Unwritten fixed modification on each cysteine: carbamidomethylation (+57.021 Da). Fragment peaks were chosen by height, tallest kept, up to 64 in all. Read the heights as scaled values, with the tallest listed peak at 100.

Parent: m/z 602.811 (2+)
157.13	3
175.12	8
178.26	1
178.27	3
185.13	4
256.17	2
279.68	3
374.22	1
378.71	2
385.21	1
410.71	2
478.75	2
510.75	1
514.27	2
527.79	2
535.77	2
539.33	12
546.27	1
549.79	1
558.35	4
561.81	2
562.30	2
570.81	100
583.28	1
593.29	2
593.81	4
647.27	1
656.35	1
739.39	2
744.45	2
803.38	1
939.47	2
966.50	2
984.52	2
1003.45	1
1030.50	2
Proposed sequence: LAAEM[Oxidation]DNLRR
Confidence in the match: secure
Other candidates: none close
Molecular formula: C48H85N17O17S
Backbone bonds with an ion: 6 of 9
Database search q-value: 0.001
Precursor neutral mass: 1203.607 Da
Residues the ladder does not order: M5-D6, N7-R9
Matched peaks:
157.13 → a2
175.12 → y1
185.13 → b2
256.17 → b3
378.71 → y6-CH4SO^2
385.21 → b4
410.71 → y6^2
478.75 → y8-CH4SO^2
510.75 → y8^2
514.27 → y9-CH4SO^2
546.27 → y9^2
558.35 → y4
570.81 → p-CH4SO^2
583.28 → b6-CH4SO
593.81 → p-H2O^2
647.27 → b6
656.35 → y5-NH3
803.38 → y6-NH3
966.50 → b9-CH4SO
1030.50 → b9

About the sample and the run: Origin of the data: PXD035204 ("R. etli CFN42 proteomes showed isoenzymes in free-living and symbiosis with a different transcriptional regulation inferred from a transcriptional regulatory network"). Taxon: Rhizobium etli CFN 42. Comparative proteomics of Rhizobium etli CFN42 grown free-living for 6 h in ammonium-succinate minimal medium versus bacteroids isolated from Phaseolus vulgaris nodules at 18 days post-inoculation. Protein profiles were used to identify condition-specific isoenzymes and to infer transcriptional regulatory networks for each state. Sample details: strain: CFN42; material: bacteroids from root nodules; setting: symbiosis with Phaseolus vulgaris; time: 18 days post-inoculation. enzyme=trypsin. Mass spectrometer: LTQ. Fragmentation method: HCD.